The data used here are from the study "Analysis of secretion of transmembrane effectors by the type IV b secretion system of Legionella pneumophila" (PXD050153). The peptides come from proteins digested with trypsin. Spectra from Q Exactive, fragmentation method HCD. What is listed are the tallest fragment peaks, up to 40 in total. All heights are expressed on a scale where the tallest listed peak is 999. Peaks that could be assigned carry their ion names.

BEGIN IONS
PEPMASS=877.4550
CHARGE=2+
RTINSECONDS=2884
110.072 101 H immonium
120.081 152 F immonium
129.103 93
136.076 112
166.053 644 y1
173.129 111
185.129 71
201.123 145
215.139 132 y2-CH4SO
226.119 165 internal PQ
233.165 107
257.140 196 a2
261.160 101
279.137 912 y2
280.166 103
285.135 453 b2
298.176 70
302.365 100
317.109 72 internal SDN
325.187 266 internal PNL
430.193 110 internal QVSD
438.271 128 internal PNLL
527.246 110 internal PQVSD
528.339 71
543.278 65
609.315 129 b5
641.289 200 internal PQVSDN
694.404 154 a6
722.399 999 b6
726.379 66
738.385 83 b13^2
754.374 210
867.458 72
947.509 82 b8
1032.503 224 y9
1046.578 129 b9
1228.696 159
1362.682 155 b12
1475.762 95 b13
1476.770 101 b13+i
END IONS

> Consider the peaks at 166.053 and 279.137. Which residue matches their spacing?
The peaks are 113.084 apart, matching leucine or isoleucine (L/I) with residue mass 113.084.

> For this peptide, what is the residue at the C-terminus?
That is methionine (M).

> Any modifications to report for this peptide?
Yes, the peptide bears oxidation on M15.

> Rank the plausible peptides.
1. HFPNLLPQVSDNILM[+15.9949] [0.99]